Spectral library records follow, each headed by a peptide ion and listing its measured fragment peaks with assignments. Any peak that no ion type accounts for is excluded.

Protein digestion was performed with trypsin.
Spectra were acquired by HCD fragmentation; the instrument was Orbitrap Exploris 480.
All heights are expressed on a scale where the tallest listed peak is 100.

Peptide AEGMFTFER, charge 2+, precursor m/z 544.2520
102.056	17	Imm-E
120.081	37	Imm-F
173.093	53	a2
175.120	13	y1
201.088	30	b2
258.110	31	b3
451.236	13	y3
552.280	40	y4
699.349	62	y5
830.392	14	y6
887.413	100	y7
Probability correct: 99%

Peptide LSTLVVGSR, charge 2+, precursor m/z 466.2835
173.129	21	a2
175.120	18	y1
185.166	9	internal LV-28
187.145	19	internal TL-28
197.129	12	internal TL-18
201.124	17	b2
213.161	8	internal LV
215.140	10	internal TL
245.129	9	y2-17
284.162	29	b3-18
302.148	5	y3-17
319.174	25	y3
357.220	13	y7-18^2
397.247	6	b4-18
401.232	5	y8-17^2
418.243	71	y4
517.312	100	y5
630.397	46	y6
731.445	56	y7
818.476	50	y8
Probability correct: 99%

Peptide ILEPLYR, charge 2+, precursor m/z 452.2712
102.056	1	Imm-E
136.076	6	Imm-Y
158.093	12	y1-17
175.120	18	y1
183.150	2	internal PL-28
199.182	59	a2
211.146	3	internal PL
215.141	5	internal LE-28
227.177	32	b2
243.135	6	internal LE
274.665	8	y4^2
321.158	4	y2-17
338.184	7	y2
356.219	2	b3
531.297	7	y4-17
548.322	100	y4
659.353	14	y5-18
677.365	72	y5
773.430	2	y6-17
790.449	37	y6
Probability correct: 99%

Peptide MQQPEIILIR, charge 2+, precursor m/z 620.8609
101.072	9	Imm-Q
104.053	24	Imm-M
175.119	6	y1
209.092	2	internal PE-18
227.104	2	internal PE
232.113	2	a2
243.081	8	b2-17
257.126	5	internal QQ
260.108	36	b2
288.205	2	y2
340.188	2	internal PEI
360.171	1	a3
371.141	3	b3-17
388.167	12	b3
401.289	6	y3
427.280	5	y7^2
453.275	1	internal PEII
482.306	15	y8-18^2
514.377	7	y4
546.335	3	y9-18^2
566.362	2	internal PEIIL
627.465	6	y5
756.503	6	y6
836.536	2	y7-17
853.555	100	y7
963.604	3	y8-18
964.591	7	y8-17
981.616	34	y8
1109.675	1	y9
Probability correct: 99%

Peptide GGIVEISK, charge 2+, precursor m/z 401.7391
102.056	2	Imm-E
115.051	6	b2
129.103	7	y1-18
130.087	3	y1-17
143.119	10	internal GI-28
147.114	9	y1
171.113	3	internal GI
173.130	1	internal IS-28
183.114	3	internal IS-18
185.166	9	internal IV-28
200.140	4	a3
201.124	5	internal IS
213.161	3	internal IV
215.141	2	internal EI-28
216.136	5	y2-18
228.135	17	b3
229.119	13	internal VE
234.146	31	y2
243.135	1	internal EI
288.175	2	y5^2
329.222	1	y3-18
342.204	6	internal IVE
344.717	3	y6^2
347.231	21	y3
392.734	1	precursor-18^2
429.239	3	internal VEIS
458.264	11	y4-18
476.274	38	y4
557.330	3	y5-18
575.343	100	y5
688.426	8	y6
Probability correct: 99%